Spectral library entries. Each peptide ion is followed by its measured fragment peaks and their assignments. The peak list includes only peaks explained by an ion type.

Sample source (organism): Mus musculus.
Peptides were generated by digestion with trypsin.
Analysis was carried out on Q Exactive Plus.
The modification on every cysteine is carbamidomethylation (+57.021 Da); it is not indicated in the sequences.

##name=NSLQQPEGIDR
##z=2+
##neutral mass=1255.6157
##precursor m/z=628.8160
(101.071,12) imm(Q)
(143.118,4) internal GI-CO
(171.113,5) internal GI
(174.088,14) a2
(175.119,30) y1
(201.123,4) internal SL
(202.082,33) b2
(242.149,11) internal LQ
(257.124,11) internal QQ
(297.156,17) b3-H2O
(315.166,33) b3
(443.225,8) b4
(460.246,14) y4
(686.346,100) y6
(796.393,12) y7-H2O
(797.381,18) b7
(814.403,33) y7
(925.435,15) y8-NH3
(942.462,38) y8
(1055.541,11) y9
//
How sure: 99%

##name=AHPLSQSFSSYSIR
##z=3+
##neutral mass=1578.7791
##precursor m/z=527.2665
(110.071,23) imm(H)
(120.081,100) imm(F)
(136.076,48) imm(Y)
(173.129,7) internal LS-CO
(175.118,32) y1
(183.113,7) internal LS-H2O
(183.149,24) internal PL-CO
(201.123,17) internal LS
(209.103,27) b2
(211.144,6) internal PL
(375.234,9) y3
(419.241,6) b4
(538.297,9) y4
(625.330,23) y5
(686.342,8) y12²⁺
(703.346,6) b13²⁺
(712.363,56) y6
(721.366,16) b7
(946.465,9) y8
//
How sure: 99%